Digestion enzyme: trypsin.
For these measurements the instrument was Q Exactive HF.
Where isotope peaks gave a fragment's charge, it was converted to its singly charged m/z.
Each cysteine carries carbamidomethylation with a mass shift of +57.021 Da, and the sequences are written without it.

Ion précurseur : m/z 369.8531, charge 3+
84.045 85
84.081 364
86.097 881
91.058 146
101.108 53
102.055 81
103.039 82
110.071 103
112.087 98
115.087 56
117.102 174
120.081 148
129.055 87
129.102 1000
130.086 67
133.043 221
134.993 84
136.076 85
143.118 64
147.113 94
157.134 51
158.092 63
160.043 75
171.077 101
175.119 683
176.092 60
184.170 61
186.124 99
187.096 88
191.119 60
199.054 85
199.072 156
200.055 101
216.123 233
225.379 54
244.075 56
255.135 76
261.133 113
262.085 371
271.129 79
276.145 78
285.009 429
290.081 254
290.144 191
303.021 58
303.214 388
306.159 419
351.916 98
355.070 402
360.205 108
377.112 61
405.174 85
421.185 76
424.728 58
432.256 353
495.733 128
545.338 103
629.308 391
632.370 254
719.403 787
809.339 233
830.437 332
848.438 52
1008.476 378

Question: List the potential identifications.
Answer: VCESSIEKR, 99%

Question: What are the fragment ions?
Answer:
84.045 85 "immonium E-H2O"
84.081 364 "immonium K-NH3"
86.097 881 "immonium L/I"
91.058 146 "unknown"
101.108 53 "immonium K"
102.055 81 "immonium E"
103.039 82 "unknown"
110.071 103 "unknown"
112.087 98 "immonium R-NH3"
115.087 56 "unknown"
117.102 174 "unknown"
120.081 148 "unknown"
129.055 87 "unknown"
129.102 1000 "unknown"
130.086 67 "unknown"
133.043 221 "immonium C(cam)"
134.993 84 "unknown"
136.076 85 "unknown"
143.118 64 "unknown"
147.113 94 "unknown"
157.134 51 "unknown"
158.092 63 "y1-NH3"
160.043 75 "unknown"
171.077 101 "unknown"
175.119 683 "y1"
176.092 60 "unknown"
184.170 61 "unknown"
186.124 99 "unknown"
187.096 88 "unknown"
191.119 60 "unknown"
199.054 85 "unknown"
199.072 156 "unknown"
200.055 101 "unknown"
216.123 233 "unknown"
225.379 54 "unknown"
244.075 56 "unknown"
255.135 76 "unknown"
261.133 113 "unknown"
262.085 371 "unknown"
271.129 79 "unknown"
276.145 78 "unknown"
285.009 429 "unknown"
290.081 254 "unknown"
290.144 191 "unknown"
303.021 58 "unknown"
303.214 388 "y2"
306.159 419 "unknown"
351.916 98 "unknown"
355.070 402 "unknown"
360.205 108 "y6^2"
377.112 61 "int(CES)"
405.174 85 "unknown"
421.185 76 "unknown"
424.728 58 "y7^2"
432.256 353 "y3"
495.733 128 "y8-H2O^2"
545.338 103 "y4"
629.308 391 "unknown"
632.370 254 "y5"
719.403 787 "y6"
809.339 233 "unknown"
830.437 332 "y7-H2O"
848.438 52 "y7"
1008.476 378 "y8"

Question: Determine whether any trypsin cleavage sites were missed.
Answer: No cut occurred after K8, so the count is 1.